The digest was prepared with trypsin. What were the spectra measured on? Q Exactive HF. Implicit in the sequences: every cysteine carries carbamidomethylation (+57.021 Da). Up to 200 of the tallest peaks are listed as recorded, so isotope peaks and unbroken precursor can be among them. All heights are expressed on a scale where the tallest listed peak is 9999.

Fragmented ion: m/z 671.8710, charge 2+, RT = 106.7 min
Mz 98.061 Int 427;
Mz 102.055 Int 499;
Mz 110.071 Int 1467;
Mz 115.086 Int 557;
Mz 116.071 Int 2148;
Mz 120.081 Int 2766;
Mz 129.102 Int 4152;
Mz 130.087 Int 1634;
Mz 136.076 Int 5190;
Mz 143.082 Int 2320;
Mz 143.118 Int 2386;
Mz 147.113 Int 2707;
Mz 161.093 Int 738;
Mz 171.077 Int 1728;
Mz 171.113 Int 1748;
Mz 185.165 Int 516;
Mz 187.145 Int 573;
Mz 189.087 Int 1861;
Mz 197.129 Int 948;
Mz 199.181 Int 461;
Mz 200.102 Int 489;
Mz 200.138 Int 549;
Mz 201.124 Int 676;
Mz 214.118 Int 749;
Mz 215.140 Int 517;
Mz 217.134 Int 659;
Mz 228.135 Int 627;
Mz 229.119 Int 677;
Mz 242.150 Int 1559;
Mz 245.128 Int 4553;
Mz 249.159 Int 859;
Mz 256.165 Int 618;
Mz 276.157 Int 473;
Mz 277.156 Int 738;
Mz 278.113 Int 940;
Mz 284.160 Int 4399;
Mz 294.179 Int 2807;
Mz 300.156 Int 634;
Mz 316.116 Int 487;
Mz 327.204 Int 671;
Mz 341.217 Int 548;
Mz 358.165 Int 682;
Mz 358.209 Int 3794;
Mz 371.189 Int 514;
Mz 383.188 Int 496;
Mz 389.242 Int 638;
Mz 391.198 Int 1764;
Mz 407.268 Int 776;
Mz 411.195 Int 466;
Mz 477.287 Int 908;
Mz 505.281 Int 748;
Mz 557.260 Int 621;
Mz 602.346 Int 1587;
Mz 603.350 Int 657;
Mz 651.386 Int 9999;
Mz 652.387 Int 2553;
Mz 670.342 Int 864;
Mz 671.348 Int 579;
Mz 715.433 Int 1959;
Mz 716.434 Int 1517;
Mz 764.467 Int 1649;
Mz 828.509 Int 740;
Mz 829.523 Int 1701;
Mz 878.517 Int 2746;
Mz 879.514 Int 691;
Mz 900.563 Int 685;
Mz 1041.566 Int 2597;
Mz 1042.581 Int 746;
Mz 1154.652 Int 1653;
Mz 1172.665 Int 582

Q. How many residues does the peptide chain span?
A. Its length is 11 residues.

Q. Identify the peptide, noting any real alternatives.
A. STLYNIPFIFK (confidence 0.99)

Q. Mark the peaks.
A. imm F = 120.08 | y1-H2O = 129.10 | y1-NH3 = 130.09 | imm Y = 136.08 | y1 = 147.11 | a2 = 161.09 | b2-H2O = 171.08 | internal TL-CO = 187.15 | b2 = 189.09 | internal TL-H2O = 197.13 | internal NI-CO = 200.14 | internal TL = 215.14 | internal PF-CO = 217.13 | internal NI = 228.14 | internal PF = 245.13 | y2-NH3 = 277.16 | internal YN = 278.11 | b3-H2O = 284.16 | y2 = 294.18 | internal IPF = 358.21 | internal LYN = 391.20 | y3 = 407.27 | internal PFIF = 505.28 | y5 = 651.39 | y5 isotope = 652.39 | y6 = 764.47 | y7 = 878.52 | y7 isotope = 879.51 | y8 = 1041.57 | y9 = 1154.65

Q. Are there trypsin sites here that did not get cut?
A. None present.